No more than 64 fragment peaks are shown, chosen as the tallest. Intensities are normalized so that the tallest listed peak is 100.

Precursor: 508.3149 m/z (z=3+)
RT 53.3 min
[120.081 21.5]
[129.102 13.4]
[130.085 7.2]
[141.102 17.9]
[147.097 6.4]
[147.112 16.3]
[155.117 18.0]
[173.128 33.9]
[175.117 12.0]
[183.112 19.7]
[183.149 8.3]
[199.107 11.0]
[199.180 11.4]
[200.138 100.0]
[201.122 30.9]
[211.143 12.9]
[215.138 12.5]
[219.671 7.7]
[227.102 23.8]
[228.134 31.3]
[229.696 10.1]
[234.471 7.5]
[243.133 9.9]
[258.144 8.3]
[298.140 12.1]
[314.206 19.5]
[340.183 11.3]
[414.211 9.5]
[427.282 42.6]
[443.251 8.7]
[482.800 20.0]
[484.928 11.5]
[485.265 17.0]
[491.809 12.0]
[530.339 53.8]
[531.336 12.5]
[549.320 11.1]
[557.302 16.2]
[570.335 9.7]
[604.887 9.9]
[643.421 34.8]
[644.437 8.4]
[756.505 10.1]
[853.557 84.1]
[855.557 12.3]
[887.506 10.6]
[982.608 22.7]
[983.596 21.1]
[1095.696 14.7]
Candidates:
1. NLSLIEPLIGGIRK (confidence 99%)
Formula: C69H123N19O19
Calculated monoisotopic mass: 1521.9243 Da
Explained intensity: 73%
Bonds covered: 9 of 13
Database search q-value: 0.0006
Protein match: MMS19 nucleotide excision repair protein (mms-19, O76384)
Protein's organism: Caenorhabditis elegans
Measured neutral mass: 1521.923 Da
Fragment assignments: [(147.11, "y1"), (530.34, "y5"), (643.42, "y6"), (756.51, "y7"), (853.56, "y8"), (427.28, "y8++"), (982.61, "y9"), (491.81, "y9++"), (1095.70, "y10"), (604.89, "y11++"), (228.13, "b2"), (129.10, "y1-H2O"), (130.09, "y1-NH3"), (482.80, "y9-H2O++"), (298.14, "b3-NH3"), (200.14, "a2"), (173.13, "int. LS-CO"), (183.11, "int. LS-H2O"), (183.15, "int. PL-CO"), (199.11, "int. EP-CO"), (201.12, "int. LS"), (211.14, "int. PL"), (215.14, "int. IE-CO"), (227.10, "int. EP"), (243.13, "int. IE"), (314.21, "int. LSL"), (340.18, "int. IEP"), (443.25, "int. SLIE")]

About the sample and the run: Organism of origin: Caenorhabditis elegans. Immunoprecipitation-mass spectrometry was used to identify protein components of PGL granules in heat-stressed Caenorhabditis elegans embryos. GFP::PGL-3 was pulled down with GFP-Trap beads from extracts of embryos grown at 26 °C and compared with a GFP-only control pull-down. Digestion enzyme: trypsin. Spectra were acquired by HCD fragmentation; the instrument was Orbitrap Exploris 480.